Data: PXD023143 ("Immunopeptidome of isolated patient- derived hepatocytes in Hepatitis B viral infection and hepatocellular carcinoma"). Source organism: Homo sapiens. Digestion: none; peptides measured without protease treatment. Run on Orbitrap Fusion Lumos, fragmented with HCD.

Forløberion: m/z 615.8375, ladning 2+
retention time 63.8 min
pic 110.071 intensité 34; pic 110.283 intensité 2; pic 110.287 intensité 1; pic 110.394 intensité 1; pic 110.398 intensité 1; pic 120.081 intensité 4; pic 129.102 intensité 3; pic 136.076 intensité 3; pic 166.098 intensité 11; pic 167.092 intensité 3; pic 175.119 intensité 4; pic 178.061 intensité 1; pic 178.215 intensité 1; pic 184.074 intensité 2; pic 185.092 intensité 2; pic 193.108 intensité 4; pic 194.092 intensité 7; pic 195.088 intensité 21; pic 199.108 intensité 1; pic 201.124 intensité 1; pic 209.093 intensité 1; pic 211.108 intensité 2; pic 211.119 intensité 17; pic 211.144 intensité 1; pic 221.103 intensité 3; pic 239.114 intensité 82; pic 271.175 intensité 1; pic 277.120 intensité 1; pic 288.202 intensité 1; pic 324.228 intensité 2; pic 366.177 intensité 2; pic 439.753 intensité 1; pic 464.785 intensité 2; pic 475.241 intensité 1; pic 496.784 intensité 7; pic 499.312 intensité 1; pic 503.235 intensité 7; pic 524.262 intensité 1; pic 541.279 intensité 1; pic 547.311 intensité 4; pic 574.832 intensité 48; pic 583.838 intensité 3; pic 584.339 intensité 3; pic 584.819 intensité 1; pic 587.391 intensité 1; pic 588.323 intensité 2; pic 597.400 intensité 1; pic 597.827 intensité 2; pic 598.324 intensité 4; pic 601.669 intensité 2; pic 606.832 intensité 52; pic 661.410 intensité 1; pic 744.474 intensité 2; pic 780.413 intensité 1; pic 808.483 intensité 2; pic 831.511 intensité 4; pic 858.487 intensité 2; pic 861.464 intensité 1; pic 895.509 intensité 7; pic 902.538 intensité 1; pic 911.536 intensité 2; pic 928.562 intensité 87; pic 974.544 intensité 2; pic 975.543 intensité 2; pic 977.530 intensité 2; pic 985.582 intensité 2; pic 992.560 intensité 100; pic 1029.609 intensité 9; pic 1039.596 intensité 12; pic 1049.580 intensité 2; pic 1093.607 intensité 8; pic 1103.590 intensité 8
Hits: {"HTPSFM[Oxidation]LILR": "very high, 99%"}
Modified residues: oxidation on M6
Elemental formula: C56H91N15O14S
Calculated mass: 1229.6591 Da
Matched intensity: 71%
Backbone bonds with an ion: 7 of 9
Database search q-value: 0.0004
Species: Homo sapiens
Precursor neutral mass: 1229.660 Da
Annotation:
ion	m/z
immonium H	110.071
immonium F	120.081
y1	175.119
internal PS	185.092
internal TP	199.108
a2	211.119
b2-H2O	221.103
b2	239.114
y2-NH3	271.175
y2	288.202
y8-CH4SO++	464.785
y8++	496.784
y9++	547.311
precursor-CH4SO++	583.838
precursor-CH4SO++ M+1	584.339
precursor-H2O++	606.832
y5	661.410
y6-CH4SO	744.474
y6	808.483
y7-CH4SO	831.511
y7	895.509
y8-CH4SO	928.562
y8-H2O	974.544
y8-NH3	975.543
y8	992.560
y9-CH4SO	1029.609
y9	1093.607